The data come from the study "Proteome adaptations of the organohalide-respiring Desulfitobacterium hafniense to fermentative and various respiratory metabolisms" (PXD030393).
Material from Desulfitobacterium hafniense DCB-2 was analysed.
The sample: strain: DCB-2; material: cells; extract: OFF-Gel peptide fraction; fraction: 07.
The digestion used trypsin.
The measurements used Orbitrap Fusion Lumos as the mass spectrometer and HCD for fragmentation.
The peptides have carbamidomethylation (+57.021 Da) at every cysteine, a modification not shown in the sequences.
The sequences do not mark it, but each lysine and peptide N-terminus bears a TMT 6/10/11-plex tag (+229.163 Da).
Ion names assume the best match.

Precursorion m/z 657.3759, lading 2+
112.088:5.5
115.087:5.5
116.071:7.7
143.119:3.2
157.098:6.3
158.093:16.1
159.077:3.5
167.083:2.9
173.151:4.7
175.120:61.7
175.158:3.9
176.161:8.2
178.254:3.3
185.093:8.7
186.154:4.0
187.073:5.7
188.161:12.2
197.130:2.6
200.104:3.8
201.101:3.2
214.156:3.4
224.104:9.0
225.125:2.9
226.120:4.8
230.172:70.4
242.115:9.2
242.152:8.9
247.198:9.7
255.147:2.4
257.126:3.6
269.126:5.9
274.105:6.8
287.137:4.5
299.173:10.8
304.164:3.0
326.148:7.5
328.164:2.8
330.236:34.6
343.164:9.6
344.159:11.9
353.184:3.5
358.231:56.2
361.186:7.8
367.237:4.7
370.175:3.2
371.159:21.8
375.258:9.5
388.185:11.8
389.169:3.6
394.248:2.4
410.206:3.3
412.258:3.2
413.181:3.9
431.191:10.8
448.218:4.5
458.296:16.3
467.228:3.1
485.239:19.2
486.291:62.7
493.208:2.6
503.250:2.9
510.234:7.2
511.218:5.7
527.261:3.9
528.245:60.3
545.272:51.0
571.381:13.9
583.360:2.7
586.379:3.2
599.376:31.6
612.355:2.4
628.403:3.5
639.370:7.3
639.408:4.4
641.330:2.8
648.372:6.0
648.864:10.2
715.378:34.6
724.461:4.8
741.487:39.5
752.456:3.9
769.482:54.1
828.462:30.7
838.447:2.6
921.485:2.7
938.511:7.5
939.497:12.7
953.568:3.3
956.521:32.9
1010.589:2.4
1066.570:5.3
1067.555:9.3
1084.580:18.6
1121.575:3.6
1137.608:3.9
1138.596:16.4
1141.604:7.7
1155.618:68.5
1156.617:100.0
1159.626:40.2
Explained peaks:
ion	m/z
intact tag	230.17
b2	486.29
y1	175.12
y5-17	528.25
b1	358.23
b5	769.48
y5	545.27
a5	741.49
a1	330.24
y7	715.38
y9	956.52
b3	599.38
y8	828.46
internal PSGE	371.16
a2	458.30
y1-17	158.09
a3	571.38
y9-17	939.50
y3-17	344.16
internal QLG	299.17
y4-17	431.19
prec-17^2+	648.86
internal PSG	242.12
internal PSG-18	224.10
internal QL	242.15
internal PS	185.09
y3	361.19
y9-18	938.51
b4-17	639.37
internal SGE	274.11
internal PS-28	157.10
prec-18^2+	648.37
internal GE	187.07
R-17 immonium	112.09
y4	448.22
y2-17	287.14
b5-17	752.46
y5-18	527.26
internal GE-28	159.08
internal QL-28	214.16
b7	953.57
internal QLGI	412.26
y2	304.16
internal PS-18	167.08
y6-17	641.33
b8	1010.59
Candidate: QQLGIPSGER
How sure: high
Next best: nothing close
Chemical formula: C53[13C]4H97N16[15N]O18
Calculated mass: 1312.7302 Da
Error: +5.4 ppm
Cleavages seen: 8 of 9
From protein: CMP/dCMP deaminase zinc-binding (Dhaf_4824, B8FZ67)
Protein positions: 64-73
Measured neutral mass: 1312.737 Da
Stretches of unproven order: G4-I5